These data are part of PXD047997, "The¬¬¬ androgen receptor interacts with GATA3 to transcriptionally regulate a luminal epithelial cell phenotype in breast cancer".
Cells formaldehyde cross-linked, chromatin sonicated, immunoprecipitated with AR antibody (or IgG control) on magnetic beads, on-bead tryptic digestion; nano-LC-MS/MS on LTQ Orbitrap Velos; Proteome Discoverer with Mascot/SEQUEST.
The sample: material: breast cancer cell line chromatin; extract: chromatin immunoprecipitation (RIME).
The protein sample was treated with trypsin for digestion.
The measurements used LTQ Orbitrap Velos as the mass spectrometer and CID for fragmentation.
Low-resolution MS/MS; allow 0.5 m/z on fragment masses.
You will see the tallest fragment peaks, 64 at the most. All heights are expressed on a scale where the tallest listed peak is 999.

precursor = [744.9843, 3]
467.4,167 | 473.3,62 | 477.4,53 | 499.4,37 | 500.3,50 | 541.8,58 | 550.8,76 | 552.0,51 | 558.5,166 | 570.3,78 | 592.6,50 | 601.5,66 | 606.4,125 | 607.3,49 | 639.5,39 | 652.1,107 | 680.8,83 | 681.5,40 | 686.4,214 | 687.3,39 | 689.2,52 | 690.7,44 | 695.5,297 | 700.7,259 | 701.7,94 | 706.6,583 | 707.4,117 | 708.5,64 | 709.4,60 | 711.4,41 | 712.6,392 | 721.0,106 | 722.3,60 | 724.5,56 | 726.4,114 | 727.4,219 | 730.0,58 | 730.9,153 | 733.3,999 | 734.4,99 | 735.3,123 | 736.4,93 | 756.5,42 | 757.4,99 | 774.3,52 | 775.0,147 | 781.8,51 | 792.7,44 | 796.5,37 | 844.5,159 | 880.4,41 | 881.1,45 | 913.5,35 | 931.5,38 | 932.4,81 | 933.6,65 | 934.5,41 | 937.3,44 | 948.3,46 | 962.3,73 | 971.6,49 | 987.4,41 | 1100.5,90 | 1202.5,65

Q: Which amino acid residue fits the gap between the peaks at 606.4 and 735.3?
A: The separation is 128.9, consistent with glutamate (E) at residue mass 129.0.

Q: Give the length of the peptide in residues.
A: Residue count: 20.

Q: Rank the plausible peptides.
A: LQEEGEASSTTS(ph)PTEETTQK [0.95]

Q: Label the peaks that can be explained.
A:
ion	m/z
y4	477.4
y5	606.4
y6	735.3
y8^2	467.4
y9	1100.5
y10^2	601.5
y11^2	652.1
y12^2	695.5
y17^2	932.4
b4	500.3
b6	686.4
b7	757.4
b8	844.5
b9	931.5
b9-18	913.5
b11-18^2	558.5
b17-98^2	880.4
precursor-98^3	712.6
y5 13C	607.3
b6 13C	687.3

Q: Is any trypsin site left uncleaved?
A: No missed cleavages.